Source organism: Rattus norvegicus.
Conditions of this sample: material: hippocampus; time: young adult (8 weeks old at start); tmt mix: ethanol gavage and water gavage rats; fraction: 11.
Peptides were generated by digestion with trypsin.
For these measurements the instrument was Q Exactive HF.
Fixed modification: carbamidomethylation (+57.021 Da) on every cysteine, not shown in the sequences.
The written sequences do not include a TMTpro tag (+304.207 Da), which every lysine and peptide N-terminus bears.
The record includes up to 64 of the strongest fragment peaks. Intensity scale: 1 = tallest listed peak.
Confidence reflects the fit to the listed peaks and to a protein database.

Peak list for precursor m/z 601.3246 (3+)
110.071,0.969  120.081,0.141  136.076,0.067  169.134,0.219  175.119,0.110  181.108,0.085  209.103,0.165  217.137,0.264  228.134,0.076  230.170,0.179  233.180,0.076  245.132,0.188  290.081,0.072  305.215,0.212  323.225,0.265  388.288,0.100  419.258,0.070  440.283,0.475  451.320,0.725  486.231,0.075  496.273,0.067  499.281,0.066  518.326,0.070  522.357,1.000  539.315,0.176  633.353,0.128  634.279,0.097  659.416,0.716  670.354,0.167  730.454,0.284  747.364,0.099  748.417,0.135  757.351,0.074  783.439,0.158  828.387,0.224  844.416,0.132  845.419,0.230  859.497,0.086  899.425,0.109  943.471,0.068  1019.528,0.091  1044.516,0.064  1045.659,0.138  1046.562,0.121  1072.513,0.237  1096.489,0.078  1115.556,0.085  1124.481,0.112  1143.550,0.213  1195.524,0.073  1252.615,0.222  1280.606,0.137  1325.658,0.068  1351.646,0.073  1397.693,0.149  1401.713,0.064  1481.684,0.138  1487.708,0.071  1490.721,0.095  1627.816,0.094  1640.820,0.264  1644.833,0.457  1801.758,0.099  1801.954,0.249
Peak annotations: y1 at 451.320; y2 at 522.357; y3 at 659.416; y4 at 730.454; y5 at 859.497; y6 at 1019.528; b4 at 783.439; b5 at 943.471; b6 at 1072.513; b7 at 1143.550; b8 at 1280.606; b9 at 1351.646; a6 at 1044.516; a7 at 1115.556; a8 at 1252.615; parent at 1801.954; int. AH-CO at 181.108; int. AH at 209.103; int. CE at 290.081; immonium H at 110.071; immonium Y at 136.076; intact tag at 305.215
Best match: LMAYCEAHAK
Conf.: confident
Next best: n/a
Mods: only the fixed ones
Molecular formula: C67[13C]14H130N16[15N]4O21S2
Error: +0.4 ppm
Intensity explained: 50%
Bonds covered: 6 of 9
Cleavage: one end was not made by the enzyme
Residues the ladder does not order: L1-Y4